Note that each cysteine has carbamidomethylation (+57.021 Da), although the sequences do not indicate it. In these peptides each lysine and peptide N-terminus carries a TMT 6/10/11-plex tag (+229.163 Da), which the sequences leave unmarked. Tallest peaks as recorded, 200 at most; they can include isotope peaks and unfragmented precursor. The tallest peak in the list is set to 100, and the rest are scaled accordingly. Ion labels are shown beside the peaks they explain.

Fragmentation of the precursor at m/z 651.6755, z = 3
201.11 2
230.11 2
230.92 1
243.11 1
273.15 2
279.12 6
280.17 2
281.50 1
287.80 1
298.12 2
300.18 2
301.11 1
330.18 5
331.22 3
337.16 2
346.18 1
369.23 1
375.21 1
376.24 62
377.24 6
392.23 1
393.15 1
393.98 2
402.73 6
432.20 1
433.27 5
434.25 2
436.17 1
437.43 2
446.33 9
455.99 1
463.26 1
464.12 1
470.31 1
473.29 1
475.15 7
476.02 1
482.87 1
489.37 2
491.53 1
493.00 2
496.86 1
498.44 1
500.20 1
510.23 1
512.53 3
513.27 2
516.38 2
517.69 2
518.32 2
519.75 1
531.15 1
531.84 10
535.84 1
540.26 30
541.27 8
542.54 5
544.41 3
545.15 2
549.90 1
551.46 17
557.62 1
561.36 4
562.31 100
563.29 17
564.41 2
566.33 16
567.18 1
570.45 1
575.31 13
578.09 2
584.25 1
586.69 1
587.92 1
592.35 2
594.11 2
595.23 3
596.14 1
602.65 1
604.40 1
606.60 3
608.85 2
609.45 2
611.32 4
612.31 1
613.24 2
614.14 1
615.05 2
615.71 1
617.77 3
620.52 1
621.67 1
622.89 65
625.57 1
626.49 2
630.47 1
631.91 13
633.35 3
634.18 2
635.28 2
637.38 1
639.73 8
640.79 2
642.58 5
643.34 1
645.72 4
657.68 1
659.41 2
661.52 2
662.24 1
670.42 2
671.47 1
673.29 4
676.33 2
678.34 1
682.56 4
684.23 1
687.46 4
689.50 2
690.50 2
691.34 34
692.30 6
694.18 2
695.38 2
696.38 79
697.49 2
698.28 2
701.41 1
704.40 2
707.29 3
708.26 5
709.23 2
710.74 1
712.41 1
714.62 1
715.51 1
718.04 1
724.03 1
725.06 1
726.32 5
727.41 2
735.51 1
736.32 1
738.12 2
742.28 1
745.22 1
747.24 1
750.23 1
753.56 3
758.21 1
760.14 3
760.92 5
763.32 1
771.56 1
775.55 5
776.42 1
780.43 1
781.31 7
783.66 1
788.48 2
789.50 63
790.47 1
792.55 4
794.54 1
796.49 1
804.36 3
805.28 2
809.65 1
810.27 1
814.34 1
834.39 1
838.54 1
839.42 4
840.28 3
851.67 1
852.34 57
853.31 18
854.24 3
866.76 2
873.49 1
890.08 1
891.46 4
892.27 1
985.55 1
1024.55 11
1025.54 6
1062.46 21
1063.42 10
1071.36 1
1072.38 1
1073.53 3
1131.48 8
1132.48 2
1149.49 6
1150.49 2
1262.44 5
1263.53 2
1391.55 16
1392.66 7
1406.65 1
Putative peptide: no reliable match
Precursor neutral mass: 1952.005 Da

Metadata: The biological source of the sample is Homo sapiens. The protease used was trypsin. Spectra were acquired by CID fragmentation; the instrument was Orbitrap Fusion. Fragments were measured at unit resolution, so match them within 0.5 m/z.